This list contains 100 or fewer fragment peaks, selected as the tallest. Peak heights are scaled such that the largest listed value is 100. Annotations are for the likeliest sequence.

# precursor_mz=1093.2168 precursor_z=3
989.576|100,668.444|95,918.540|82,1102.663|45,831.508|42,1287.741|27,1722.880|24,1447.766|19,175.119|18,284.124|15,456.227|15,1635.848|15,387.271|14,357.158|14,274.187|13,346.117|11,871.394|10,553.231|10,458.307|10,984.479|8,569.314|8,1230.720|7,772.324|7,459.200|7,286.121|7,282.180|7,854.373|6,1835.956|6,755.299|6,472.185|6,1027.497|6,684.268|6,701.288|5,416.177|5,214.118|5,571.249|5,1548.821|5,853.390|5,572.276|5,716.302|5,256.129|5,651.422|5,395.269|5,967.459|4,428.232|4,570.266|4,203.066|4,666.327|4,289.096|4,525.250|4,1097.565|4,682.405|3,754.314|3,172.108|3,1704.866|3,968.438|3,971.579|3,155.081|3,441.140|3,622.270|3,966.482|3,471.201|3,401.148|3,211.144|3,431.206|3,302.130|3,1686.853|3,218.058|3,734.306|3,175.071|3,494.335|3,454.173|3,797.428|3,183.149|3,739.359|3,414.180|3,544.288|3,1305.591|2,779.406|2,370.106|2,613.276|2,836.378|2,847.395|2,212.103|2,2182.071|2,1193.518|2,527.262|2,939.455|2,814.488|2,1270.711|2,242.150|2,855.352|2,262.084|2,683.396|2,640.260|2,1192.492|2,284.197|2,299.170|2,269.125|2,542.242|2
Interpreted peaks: y(9) 989.576 | y(6) 668.444 | y(8) 918.540 | y(10) 1102.663 | y(7) 831.508 | y(12) 1287.741 | y(16) 1722.880 | y(13) 1447.766 | y(1) 175.119 | b(3)-H2O 284.124 | int. PGMAV 456.227 | y(15) 1635.848 | y(3) 387.271 | int. PGMA 357.158 | y(2) 274.187 | int. C[Carbamidomethyl]GQ 346.117 | b(9) 871.394 | y(4) 458.307 | b(10) 984.479 | int. PGMAVL 569.314 | y(11) 1230.720 | b(8) 772.324 | int. C[Carbamidomethyl]GQL 459.200 | int. PGM 286.121 | int. PLA 282.180 | b(9)-NH3 854.373 | y(17) 1835.956 | b(8)-NH3 755.299 | b(7)-NH3 684.268 | b(7) 701.288 | b(4) 416.177 | int. VN 214.118 | y(14) 1548.821 | b(9)-H2O 853.390 | y(6)-NH3 651.422 | b(10)-NH3 967.459 | b(2) 203.066 | int. C[Carbamidomethyl]GA 289.096 | b(11) 1097.565 | b(8)-H2O 754.314 | y(16)-H2O 1704.866 | int. PG 155.081 | int. PL 211.144 | int. GC[Carbamidomethyl] 218.058 | a(2) 175.071 | int. PLALV 494.335 | int. PL-CO 183.149 | int. NP 212.103 | y(7)-NH3 814.488 | y(12)-NH3 1270.711 | int. QL 242.150 | int. TC[Carbamidomethyl] 262.084 | int. AVL 284.197 | int. GQL 299.170 | int. NPG 269.125
Top candidate: DSVNPGMAVLLGC[Carbamidomethyl]GALSSTC[Carbamidomethyl]GQLASYPLALVR
Chance of being right: 0.99
Mods: carbamidomethylation on C13 and carbamidomethylation on C20
Error: -0.6 ppm
Explained intensity: 83%
Bonds covered: 23 of 31
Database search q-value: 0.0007
Precursor neutral mass: 3276.629 Da
Order not fixed by the main ion series: D1-S2, V3-N4, P5-M7, G12-A15, P27-L28

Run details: Sample origin: Cricetulus griseus. The study asks why mutant Chinese hamster ovary cells (CHO-MG) take up less polyamine and resist the polyamine synthesis inhibitor MGBG. Label-free membrane proteomics compared four biological replicates each of wild-type CHO and CHO-MG cells, alongside genome sequencing and knockdown or complementation of ATP13A3. Sample details: strain: CHO cells; material: cells; extract: membrane fraction. Protease for the digest: trypsin. Instrument: Q Exactive HF. Note that fragments of known charge are reported as if singly charged.